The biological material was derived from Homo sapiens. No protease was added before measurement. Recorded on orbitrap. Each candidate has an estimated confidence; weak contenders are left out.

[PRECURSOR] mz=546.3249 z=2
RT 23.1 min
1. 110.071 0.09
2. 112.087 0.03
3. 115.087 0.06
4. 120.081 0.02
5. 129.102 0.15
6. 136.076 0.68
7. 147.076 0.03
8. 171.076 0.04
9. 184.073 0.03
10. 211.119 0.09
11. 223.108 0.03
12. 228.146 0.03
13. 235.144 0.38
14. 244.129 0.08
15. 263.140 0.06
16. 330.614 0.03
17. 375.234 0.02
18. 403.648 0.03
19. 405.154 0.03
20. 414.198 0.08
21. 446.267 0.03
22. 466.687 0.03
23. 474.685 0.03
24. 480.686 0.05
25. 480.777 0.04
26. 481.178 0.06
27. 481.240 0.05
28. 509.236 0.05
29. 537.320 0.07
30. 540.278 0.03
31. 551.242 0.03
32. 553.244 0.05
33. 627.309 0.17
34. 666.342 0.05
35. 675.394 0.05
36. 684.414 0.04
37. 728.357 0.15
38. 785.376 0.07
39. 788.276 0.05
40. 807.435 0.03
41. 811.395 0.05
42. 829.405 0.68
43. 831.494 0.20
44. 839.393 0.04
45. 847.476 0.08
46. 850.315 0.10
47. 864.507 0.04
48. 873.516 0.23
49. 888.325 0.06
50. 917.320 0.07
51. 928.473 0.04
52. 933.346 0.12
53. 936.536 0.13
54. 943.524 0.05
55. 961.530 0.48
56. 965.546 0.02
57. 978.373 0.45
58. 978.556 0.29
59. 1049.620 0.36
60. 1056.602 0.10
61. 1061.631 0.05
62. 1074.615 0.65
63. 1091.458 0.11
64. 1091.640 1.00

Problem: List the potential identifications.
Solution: ARYAVRRSL (prob. 0.95)

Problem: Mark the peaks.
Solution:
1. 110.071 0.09 n/a
2. 112.087 0.03 R-NH3 immonium
3. 115.087 0.06 n/a
4. 120.081 0.02 n/a
5. 129.102 0.15 n/a
6. 136.076 0.68 Y immonium
7. 147.076 0.03 n/a
8. 171.076 0.04 n/a
9. 184.073 0.03 n/a
10. 211.119 0.09 b_2-NH3
11. 223.108 0.03 n/a
12. 228.146 0.03 b_2
13. 235.144 0.38 n/a
14. 244.129 0.08 n/a
15. 263.140 0.06 n/a
16. 330.614 0.03 n/a
17. 375.234 0.02 y_3
18. 403.648 0.03 n/a
19. 405.154 0.03 n/a
20. 414.198 0.08 n/a
21. 446.267 0.03 n/a
22. 466.687 0.03 n/a
23. 474.685 0.03 n/a
24. 480.686 0.05 n/a
25. 480.777 0.04 b_8^2
26. 481.178 0.06 n/a
27. 481.240 0.05 n/a
28. 509.236 0.05 n/a
29. 537.320 0.07 precursor-H2O^2
30. 540.278 0.03 n/a
31. 551.242 0.03 n/a
32. 553.244 0.05 n/a
33. 627.309 0.17 n/a
34. 666.342 0.05 n/a
35. 675.394 0.05 n/a
36. 684.414 0.04 y_6-NH3
37. 728.357 0.15 n/a
38. 785.376 0.07 n/a
39. 788.276 0.05 n/a
40. 807.435 0.03 n/a
41. 811.395 0.05 n/a
42. 829.405 0.68 n/a
43. 831.494 0.20 n/a
44. 839.393 0.04 n/a
45. 847.476 0.08 y_7-NH3
46. 850.315 0.10 n/a
47. 864.507 0.04 y_7
48. 873.516 0.23 b_7
49. 888.325 0.06 n/a
50. 917.320 0.07 n/a
51. 928.473 0.04 n/a
52. 933.346 0.12 n/a
53. 936.536 0.13 n/a
54. 943.524 0.05 b_8-NH3
55. 961.530 0.48 n/a
56. 965.546 0.02 n/a
57. 978.373 0.45 n/a
58. 978.556 0.29 n/a
59. 1049.620 0.36 n/a
60. 1056.602 0.10 n/a
61. 1061.631 0.05 n/a
62. 1074.615 0.65 n/a
63. 1091.458 0.11 n/a
64. 1091.640 1.00 precursor

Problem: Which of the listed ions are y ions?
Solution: y3 and y7.

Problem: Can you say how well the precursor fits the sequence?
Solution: Theoretical m/z = 546.3253, thus error = -0.7 ppm.

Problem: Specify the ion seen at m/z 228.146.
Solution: The ion at m/z 228.146 is b_2, corresponding to the first 2 residues (AR), charge 1+.